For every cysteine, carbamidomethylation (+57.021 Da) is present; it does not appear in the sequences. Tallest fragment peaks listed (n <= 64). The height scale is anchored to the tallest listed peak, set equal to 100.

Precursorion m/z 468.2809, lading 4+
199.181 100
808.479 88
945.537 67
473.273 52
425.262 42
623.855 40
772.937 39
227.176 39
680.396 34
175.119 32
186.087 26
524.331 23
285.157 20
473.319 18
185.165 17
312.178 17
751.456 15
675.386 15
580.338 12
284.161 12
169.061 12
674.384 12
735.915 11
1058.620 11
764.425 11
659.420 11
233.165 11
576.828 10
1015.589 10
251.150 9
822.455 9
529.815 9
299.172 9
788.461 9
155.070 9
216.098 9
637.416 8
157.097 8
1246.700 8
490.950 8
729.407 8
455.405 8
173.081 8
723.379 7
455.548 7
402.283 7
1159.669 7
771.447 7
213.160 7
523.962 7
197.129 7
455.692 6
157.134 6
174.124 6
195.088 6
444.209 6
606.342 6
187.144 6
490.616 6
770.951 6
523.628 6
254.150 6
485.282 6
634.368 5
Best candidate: IIVGQLSTIHGNIVLHR
How sure: very strong
Chemical formula: C84H144N26O22
Calculated monoisotopic mass: 1869.0949 Da
Error: -0.2 ppm
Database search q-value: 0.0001
Stretches of unproven order: G4-Q5
Ions assigned:
175.119 → y1 +R
312.178 → y2 +H
425.262 → y3 +L
524.331 → y4 +V
637.416 → y5 +I
751.456 → y6 +N
808.479 → y7 +G
945.537 → y8 +H
473.273 → y8^2
1058.620 → y9 +I
529.815 → y9^2
1159.669 → y10 +T
580.338 → y10^2
1246.700 → y11 +S
623.855 → y11^2
680.396 → y12^2 +L
772.937 → y14^2 +GQ
227.176 → b2 +II
735.915 → y13-17^2
764.425 → y14-17^2
199.181 → a2
157.097 → int(VG)
185.165 → int(IV-28)
186.087 → int(GQ)
195.088 → int(HG)
213.160 → int(IV)
251.150 → int(IH)
285.157 → int(VGQ)
299.172 → int(GQL)
Probable second peptide in the scan: SQQSAGKEYVAIFKLHGAVESVAKVR, 6+, precursor 467.93. Ions: b2 216.098, y3 402.283, y4 473.319, y6 659.420, y7 788.461, y10 1015.589

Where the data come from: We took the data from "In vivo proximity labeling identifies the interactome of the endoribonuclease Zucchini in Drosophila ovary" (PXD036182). Sampled organism(s): Drosophila melanogaster. Sample details: material: ovary; genotype: transgenic Zucchini-TurboID; treatment: bait: Zucchini-TurboID; extract: streptavidin-enriched biotinylated peptides. Protease for the digest: trypsin. The measurements used Orbitrap Eclipse as the mass spectrometer and HCD for fragmentation.